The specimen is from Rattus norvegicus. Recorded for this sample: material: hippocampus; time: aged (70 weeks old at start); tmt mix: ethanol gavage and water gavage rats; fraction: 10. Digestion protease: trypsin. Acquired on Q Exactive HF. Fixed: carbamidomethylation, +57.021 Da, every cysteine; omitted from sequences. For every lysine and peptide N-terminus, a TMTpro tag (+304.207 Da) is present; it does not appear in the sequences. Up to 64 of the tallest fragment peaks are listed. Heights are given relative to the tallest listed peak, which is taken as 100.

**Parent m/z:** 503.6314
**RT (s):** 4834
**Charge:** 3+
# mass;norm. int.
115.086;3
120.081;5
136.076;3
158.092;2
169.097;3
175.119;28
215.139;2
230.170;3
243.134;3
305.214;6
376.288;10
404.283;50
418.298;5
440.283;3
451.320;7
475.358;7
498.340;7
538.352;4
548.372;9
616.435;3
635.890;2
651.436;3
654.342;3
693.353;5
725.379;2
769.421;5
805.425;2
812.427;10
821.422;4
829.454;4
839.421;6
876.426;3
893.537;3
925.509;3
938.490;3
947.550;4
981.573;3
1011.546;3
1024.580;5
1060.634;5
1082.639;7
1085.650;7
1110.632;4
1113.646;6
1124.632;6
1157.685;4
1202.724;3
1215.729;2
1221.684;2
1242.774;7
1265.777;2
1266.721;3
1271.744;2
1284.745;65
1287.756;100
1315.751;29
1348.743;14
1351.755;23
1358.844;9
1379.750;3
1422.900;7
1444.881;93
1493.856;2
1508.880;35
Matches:
  VVLPM[Oxidation]ELPIR plus a sodium ion in place of a proton (+21.982 Da), site not determined (0.85)
Observed mass: 1507.872 Da
Fragment matches:
y1-17: 158.092
y1: 175.119
intact tag: 305.214
a1: 376.288
b1: 404.283
a2: 475.358
y4: 498.340
b3: 616.435
y7-64: 829.454
y7-17: 876.426
b6-64: 947.550
b6: 1011.546
b7-64: 1060.634
b7: 1124.632
b8-64: 1157.685
b8: 1221.684
parent: 1508.880